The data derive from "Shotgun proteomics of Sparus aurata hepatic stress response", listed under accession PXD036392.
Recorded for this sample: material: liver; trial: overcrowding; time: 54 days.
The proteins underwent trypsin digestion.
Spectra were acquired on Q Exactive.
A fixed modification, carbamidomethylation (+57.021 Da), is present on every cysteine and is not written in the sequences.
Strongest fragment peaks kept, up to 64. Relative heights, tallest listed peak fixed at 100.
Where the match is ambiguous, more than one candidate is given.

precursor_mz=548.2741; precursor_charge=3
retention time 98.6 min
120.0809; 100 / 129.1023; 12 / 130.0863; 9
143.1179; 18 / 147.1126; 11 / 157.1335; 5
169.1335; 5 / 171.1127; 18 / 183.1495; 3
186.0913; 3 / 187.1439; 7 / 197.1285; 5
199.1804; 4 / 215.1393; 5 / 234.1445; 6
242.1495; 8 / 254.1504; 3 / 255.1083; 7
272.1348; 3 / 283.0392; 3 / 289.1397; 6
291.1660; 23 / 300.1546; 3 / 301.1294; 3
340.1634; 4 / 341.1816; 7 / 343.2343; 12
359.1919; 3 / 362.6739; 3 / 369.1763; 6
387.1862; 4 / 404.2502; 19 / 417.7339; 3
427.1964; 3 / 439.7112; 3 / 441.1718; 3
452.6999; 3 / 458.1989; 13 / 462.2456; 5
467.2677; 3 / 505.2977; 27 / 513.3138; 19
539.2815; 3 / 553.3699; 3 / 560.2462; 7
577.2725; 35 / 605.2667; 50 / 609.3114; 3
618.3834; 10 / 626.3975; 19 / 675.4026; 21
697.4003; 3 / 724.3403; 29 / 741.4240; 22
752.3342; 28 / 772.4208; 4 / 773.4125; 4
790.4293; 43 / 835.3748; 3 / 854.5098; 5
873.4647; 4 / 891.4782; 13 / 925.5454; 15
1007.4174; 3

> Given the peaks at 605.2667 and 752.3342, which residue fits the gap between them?
Taking the difference yields 147.0675, in agreement with phenylalanine (F), residue mass 147.0684.

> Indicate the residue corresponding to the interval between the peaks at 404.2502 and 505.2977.
Subtraction gives 101.0475, which matches the residue mass of threonine (T) (101.0477).

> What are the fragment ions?
ion	m/z
y1+ +K	147.1126
y2+ +S	234.1445
y3+ +G	291.1660
y4+ +L	404.2502
y5+ +T	505.2977
y6+ +L	618.3834
y7+ +G	675.4026
y8+ +N[Deamidated]	790.4293
y9+ +T	891.4782
b2+ +DR	272.1348
b4+ +EG	458.1989
b5+ +F	605.2667
b6+ +F	752.3342
b7++ +T	427.1964
y1-H2O+	129.1023
y1-NH3+	130.0863
y8-H2O+	772.4208
y9-H2O+	873.4647
b2-NH3+	255.1083
b4-NH3+	441.1718
b7-H2O+	835.3748
b9-H2O+	1007.4174
a5+	577.2725
a6+	724.3403
GL-CO internal	143.1179
GL internal	171.1127
LT-CO internal	187.1439
LT-H2O internal	197.1285
LT internal	215.1393
TLGS internal	359.1919
TN[Deamidated]GL internal	387.1862
immonium F	120.0809

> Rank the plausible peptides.
DREGFFTN[Deamidated]GLTLGSK [very high]

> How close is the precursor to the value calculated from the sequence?
That is an error of +0.4 ppm, since the calculated m/z is 548.2739.